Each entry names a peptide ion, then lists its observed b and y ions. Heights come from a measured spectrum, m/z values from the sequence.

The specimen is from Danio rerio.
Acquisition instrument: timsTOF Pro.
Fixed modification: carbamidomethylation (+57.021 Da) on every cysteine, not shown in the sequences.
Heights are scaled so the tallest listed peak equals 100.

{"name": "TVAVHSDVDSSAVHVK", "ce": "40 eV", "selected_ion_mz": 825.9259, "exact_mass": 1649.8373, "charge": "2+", "mz": [246.181,272.160,371.229,383.240,482.309,508.288,553.346,595.320,640.378,710.347,727.410,809.415,842.437,924.442,941.505,1011.474,1056.532,1098.506,1143.564,1169.543,1268.612,1280.623,1379.691,1405.671], "intensity": [34.40,49.68,100.00,61.13,12.10,64.99,15.28,25.49,35.67,23.57,29.93,27.39,38.21,15.28,25.49,20.39,7.01,29.30,26.12,5.73,15.28,12.74,20.39,11.46], "label": ["y2","b3","b4","y3","y4","b5","y5","b6","y6","b7","y7","b8","y8","b9","y9","b10","y10","b11","y11","b12","b13","y12","y13","b14"]}

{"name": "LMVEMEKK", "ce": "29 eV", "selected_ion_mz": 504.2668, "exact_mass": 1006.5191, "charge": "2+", "mz": [275.208,344.200,404.250,473.243,535.291,604.283,664.333,733.326,763.402,894.442], "intensity": [39.72,87.70,71.24,56.15,100.00,16.44,67.14,30.13,67.14,30.13], "label": ["y2","b3","y3","b4","y4","b5","y5","b6","y6","y7"]}

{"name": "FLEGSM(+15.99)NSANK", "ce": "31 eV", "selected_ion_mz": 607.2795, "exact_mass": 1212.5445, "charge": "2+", "mz": [261.156,261.160,332.193,390.202,419.225,447.224,533.268,534.256,680.303,681.291,767.335,795.334,824.357,953.399,953.403,1066.483,1067.446], "intensity": [68.41,100.00,33.33,68.41,85.99,19.30,71.92,71.92,57.91,33.33,31.57,49.12,82.47,92.97,52.64,43.85,15.78], "label": ["y2","b2","y3","b3","y4","b4","y5","b5","y6","b6","y7","b7","y8","y9","b9","y10","b10"]}

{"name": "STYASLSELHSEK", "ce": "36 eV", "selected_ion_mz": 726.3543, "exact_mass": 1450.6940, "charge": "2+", "mz": [189.087,352.150,363.187,423.187,500.246,510.219,613.330,623.304,710.336,742.373,829.405,839.378,942.489,1029.521,1089.521,1100.558,1176.553,1263.622,1305.596], "intensity": [9.94,26.15,18.21,8.28,57.62,15.23,15.89,24.83,19.87,24.83,100.00,7.95,21.52,47.68,11.59,31.13,3.31,12.25,2.98], "label": ["b2","b3","y3","b4","y4","b5","y5","b6","b7","y6","y7","b8","y8","y9","b10","y10","b11","y11","b12"]}

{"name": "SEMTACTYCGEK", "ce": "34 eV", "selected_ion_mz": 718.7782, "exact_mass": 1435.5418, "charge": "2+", "mz": [217.082,333.177,348.122,449.170,493.208,520.207,656.271,757.319,781.286,917.349,988.386,1089.434,1220.474,1349.517], "intensity": [33.59,34.40,28.81,100.00,48.80,53.61,29.59,54.39,8.80,78.42,34.40,72.02,17.60,7.20], "label": ["b2","y3","b3","b4","y4","b5","y5","y6","b7","y7","y8","y9","y10","y11"]}

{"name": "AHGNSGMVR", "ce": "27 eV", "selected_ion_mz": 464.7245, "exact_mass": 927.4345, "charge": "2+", "mz": [209.103,266.125,274.187,405.228,462.249,467.200,524.221,549.281,655.262,663.324,720.346,754.330,857.405], "intensity": [21.97,10.31,5.83,6.95,2.24,8.52,8.97,13.67,12.33,13.67,100.00,14.79,6.28], "label": ["b2","b3","y2","y3","y4","b5","b6","y5","b7","y6","y7","b8","y8"]}

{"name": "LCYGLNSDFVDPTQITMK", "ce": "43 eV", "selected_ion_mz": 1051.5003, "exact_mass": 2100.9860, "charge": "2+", "mz": [274.122,278.153,379.201,437.185,492.285,494.207,607.291,620.344,721.334,721.391,808.366,818.444,923.393,933.471,1032.539,1169.530,1179.608,1284.557,1294.635,1495.710], "intensity": [50.63,44.43,88.87,100.00,58.01,51.86,29.64,62.94,30.86,29.64,34.57,56.79,95.07,66.65,53.08,13.57,11.11,11.11,14.82,50.63], "label": ["b2","y2","y3","b3","y4","b4","b5","y5","b6","y6","b7","y7","b8","y8","y9","b10","y10","b11","y11","y13"]}

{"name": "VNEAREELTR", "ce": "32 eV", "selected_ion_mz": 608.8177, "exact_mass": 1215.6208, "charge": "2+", "mz": [214.119,276.167,343.161,389.251,414.198,518.293,570.299,647.336,699.342,803.437,828.385,874.474,941.469,1003.517,1042.516], "intensity": [36.74,24.49,74.17,56.45,13.61,87.06,25.85,100.00,25.17,15.65,12.93,53.76,58.50,6.12,48.29], "label": ["b2","y2","b3","y3","b4","y4","b5","y5","b6","y6","b7","y7","b8","y8","b9"]}

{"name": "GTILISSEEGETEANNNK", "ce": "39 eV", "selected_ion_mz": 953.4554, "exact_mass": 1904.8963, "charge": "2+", "mz": [261.156,272.160,375.199,385.245,489.242,498.329,560.279,585.361,672.393,689.321,790.369,801.435,919.412,930.478,976.433,987.499,1105.476,1116.542,1217.590,1234.518,1321.550,1408.582,1417.669], "intensity": [32.10,37.04,17.29,100.00,38.89,81.49,40.75,29.00,49.39,20.98,18.52,12.35,20.37,29.64,12.96,5.55,16.05,8.64,7.41,8.03,20.98,8.64,12.35], "label": ["y2","b3","y3","b4","y4","b5","y5","b6","b7","y6","y7","b8","y8","b9","y9","b10","y10","b11","b12","y11","y12","y13","b14"]}

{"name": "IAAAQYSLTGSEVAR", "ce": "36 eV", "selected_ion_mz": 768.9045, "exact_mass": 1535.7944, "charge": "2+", "mz": [256.166,327.203,455.261,474.267,561.299,618.321,618.325,705.357,719.368,818.441,832.452,919.484,919.488,1082.548,1210.606], "intensity": [44.19,63.96,26.73,36.04,29.08,23.25,100.00,39.53,69.78,61.62,25.59,51.17,56.98,32.57,40.70], "label": ["b3","b4","b5","y4","y5","y6","b6","b7","y7","b8","y8","y9","b9","y10","y11"]}

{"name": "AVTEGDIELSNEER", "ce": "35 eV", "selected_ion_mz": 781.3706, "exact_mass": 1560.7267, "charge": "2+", "mz": [458.225,547.247,573.251,634.279,686.336,747.363,815.378,876.406,928.462,989.490,1104.517,1161.538,1290.581,1391.629], "intensity": [8.49,92.43,18.87,8.49,100.00,66.02,11.32,10.38,40.58,34.91,43.41,8.49,8.49,19.81], "label": ["b5","y4","b6","y5","b7","y6","b8","y7","b9","y8","y9","y10","y11","y12"]}

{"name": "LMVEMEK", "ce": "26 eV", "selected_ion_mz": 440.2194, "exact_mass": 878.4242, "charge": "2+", "mz": [245.132,276.155,344.200,407.196,473.243,536.238,635.307,766.347], "intensity": [13.16,11.32,3.55,36.30,3.29,50.00,100.00,46.04], "label": ["b2","y2","b3","y3","b4","y4","y5","y6"]}

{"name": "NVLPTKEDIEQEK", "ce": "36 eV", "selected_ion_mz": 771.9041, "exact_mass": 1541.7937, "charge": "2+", "mz": [214.119,276.155,327.203,404.214,424.255,525.303,533.257,646.341,653.398,761.368,782.441,890.410,897.468,1018.505,1119.553,1139.594,1216.606,1267.653,1396.695], "intensity": [90.92,40.50,100.00,8.26,53.71,28.10,12.40,71.92,23.14,25.61,9.09,9.92,7.44,30.57,29.76,62.79,47.92,7.44,28.10], "label": ["b2","y2","b3","y3","b4","b5","y4","y5","b6","y6","b7","y7","b8","y8","y9","b10","y10","b11","b12"]}